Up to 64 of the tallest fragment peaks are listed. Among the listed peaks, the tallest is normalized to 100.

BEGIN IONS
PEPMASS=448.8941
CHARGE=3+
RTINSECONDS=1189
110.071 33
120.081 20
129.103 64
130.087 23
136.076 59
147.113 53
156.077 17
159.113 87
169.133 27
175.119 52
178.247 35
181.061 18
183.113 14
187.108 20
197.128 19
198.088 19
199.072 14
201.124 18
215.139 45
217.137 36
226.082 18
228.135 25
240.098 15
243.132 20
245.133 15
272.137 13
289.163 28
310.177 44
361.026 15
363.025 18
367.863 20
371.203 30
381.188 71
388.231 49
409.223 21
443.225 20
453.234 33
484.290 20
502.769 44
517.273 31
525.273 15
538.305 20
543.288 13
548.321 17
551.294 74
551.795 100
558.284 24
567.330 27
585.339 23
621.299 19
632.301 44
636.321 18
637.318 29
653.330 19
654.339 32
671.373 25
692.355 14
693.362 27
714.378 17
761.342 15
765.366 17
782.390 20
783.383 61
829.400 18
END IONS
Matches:
* QDPVQRPDAYR, 0.99
Monoisotopic mass: 1343.6582 Da
Mass error: +1.7 ppm
Intensity explained: 23%
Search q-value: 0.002
Neutral mass: 1343.660 Da
Order not shown by the fragments: Q1-D2, Q5-R6, P7-D8, A9-Y10
Ions assigned: 175.119 -> y1+ | 409.223 -> y3+ | 621.299 -> y5+ | 453.234 -> y7++ | 502.769 -> y8++ | 551.294 -> y9++ | 367.863 -> y9+++ | 226.082 -> b2-H2O+ | 136.076 -> imm. Y | 551.795 -> y9++ isotope
Likely co-fragmented peptide: VRDLTEDEVNR/3 at m/z 449.23, with 289.163 -> y2+ | 371.203 -> b3+ | 388.231 -> y3+ | 484.290 -> b4+ | 517.273 -> y4+ | 585.339 -> b5+ | 632.301 -> y5+ | 714.378 -> b6+ | 761.342 -> y6+ | 829.400 -> b7+

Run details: Sample organism: Moorella thermoacetica ATCC 39073. Conditions of this sample: strain: ATCC 39073. Proteolysis: trypsin. The mass spectrometer used was Orbitrap Fusion Lumos, with HCD as the fragmentation method.